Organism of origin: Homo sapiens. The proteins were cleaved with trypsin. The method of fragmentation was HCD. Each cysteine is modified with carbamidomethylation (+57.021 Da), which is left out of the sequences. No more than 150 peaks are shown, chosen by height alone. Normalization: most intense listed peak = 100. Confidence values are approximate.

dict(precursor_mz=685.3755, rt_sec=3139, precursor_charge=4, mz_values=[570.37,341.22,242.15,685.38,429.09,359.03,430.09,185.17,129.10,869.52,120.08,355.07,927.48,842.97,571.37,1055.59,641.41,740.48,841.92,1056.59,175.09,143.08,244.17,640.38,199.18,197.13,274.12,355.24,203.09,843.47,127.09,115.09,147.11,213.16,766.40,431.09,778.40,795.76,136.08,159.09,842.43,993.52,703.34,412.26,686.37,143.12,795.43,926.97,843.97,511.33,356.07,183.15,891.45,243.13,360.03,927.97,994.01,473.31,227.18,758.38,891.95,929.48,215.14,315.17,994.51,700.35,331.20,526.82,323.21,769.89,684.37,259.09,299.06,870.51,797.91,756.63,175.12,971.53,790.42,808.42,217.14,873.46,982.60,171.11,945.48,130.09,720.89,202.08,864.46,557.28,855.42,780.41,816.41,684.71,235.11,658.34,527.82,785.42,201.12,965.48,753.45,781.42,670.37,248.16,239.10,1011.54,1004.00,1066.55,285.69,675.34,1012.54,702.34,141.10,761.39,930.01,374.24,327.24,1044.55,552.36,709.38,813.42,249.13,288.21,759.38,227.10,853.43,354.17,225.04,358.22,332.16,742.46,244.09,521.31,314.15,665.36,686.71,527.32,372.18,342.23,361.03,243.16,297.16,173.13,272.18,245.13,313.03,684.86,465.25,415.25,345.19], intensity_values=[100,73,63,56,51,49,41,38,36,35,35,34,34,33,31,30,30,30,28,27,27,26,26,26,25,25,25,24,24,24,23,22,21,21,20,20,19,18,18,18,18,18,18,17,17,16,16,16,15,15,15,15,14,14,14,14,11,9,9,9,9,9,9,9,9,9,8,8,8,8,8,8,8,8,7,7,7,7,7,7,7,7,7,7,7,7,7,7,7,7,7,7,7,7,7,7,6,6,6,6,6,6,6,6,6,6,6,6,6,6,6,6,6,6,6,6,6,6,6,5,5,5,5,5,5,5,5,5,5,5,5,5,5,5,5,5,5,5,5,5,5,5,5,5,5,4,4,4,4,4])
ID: AAVLWEQKQPFSIEEIEVAPPKTK (0.99)
Elemental formula: C127H200N30O37
Mass error: +1.4 ppm
Bond coverage: 13 of 23
Protein match: All-trans-retinol dehydrogenase [NAD(+)] ADH7 (ADH7, P40394)
Position in protein: 24-47
Protein's organism: Homo sapiens
Precursor neutral mass: 2737.473 Da
Residues the ladder does not order: W5-E6, Q7-Q9, P10-E15, P21-K22
Explained peaks: 115.09 (a2), 120.08 (immonium F), 129.10 (y1-H2O), 130.09 (y1-NH3), 143.08 (b2), 147.11 (y1), 159.09 (immonium W), 242.15 (b3), 243.16 (b3 M+1), 248.16 (y2), 285.69 (y5^2), 314.15 (PFS-H2O internal), 323.21 (PPK internal), 327.24 (a4), 332.16 (PFS internal), 354.17 (IEE-H2O internal), 355.24 (b4), 372.18 (IEE internal), 473.31 (y4), 552.36 (y5-H2O), 570.37 (y5), 571.37 (y5 M+1), 641.41 (y6), 670.37 (b6), 685.38 (parent^4), 703.34 (PFSIEE internal), 740.48 (y7), 780.41 (b7-H2O), 781.42 (b7-H2O M+1), 795.43 (y20^3), 795.76 (y20^3 M+1), 842.97 (y15^2), 843.47 (y15^2 M+1), 843.97 (y15^2 M+2), 869.52 (y8), 926.97 (b16-NH3^2), 927.48 (b16-NH3^2 M+1), 982.60 (y9)